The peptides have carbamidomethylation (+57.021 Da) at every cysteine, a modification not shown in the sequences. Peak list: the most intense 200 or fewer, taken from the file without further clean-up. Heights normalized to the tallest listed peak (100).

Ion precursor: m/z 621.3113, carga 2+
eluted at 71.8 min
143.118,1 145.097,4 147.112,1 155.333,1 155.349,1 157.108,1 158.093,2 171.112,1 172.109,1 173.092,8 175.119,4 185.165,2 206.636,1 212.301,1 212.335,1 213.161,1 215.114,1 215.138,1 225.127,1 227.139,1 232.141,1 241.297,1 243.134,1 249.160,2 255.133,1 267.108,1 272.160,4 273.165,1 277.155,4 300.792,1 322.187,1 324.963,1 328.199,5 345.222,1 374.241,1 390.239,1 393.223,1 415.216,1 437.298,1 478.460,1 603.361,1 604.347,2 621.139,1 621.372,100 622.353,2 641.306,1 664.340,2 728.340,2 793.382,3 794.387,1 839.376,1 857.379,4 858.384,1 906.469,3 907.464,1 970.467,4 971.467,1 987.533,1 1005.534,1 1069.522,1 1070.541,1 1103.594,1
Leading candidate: TAVLESM[Oxidation]TAFR - secure
PTMs: oxidation on M7 | Elemental formula: C53H88N14O18S | Theoretical neutral mass: 1240.6122 Da | Bonds covered: 8 of 10 | Source protein: Delta-aminolevulinic acid dehydratase (Alad, P06214) | Position in protein: 298-308 | Neutral mass: 1240.608 Da | Stretches of unproven order: T1-A2, M7-T8
Labelled peaks: {"173.092": "b2", "857.379": "y7", "175.119": "y1", "970.467": "y8", "145.097": "a2", "272.160": "b3", "906.469": "y8-CH4SO", "793.382": "y7-CH4SO", "728.340": "y6", "158.093": "y1-NH3", "185.165": "internal VL-CO", "664.340": "y6-CH4SO", "971.467": "y8+i", "907.464": "y8-CH4SO+i", "858.384": "y7+i", "213.161": "internal VL", "1005.534": "y9-CH4SO", "243.134": "internal LE", "794.387": "y7-CH4SO+i", "393.223": "y3", "322.187": "y2", "215.138": "internal LE-CO", "171.112": "internal AV", "157.108": "y1-H2O", "143.118": "internal AV-CO", "839.376": "y7-H2O", "641.306": "y5", "273.165": "b3+i"}

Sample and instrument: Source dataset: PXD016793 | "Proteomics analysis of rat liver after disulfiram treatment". Sample organism: Rattus norvegicus. Sample details: strain: Sprague-Dawley; material: liver; treatment: none (standard diet alone); dose: 0 mg/kg body weight; medium: standard diet; time: 12 weeks. Protein digestion was performed with trypsin. Fragmentation by HCD; spectra measured on Q Exactive.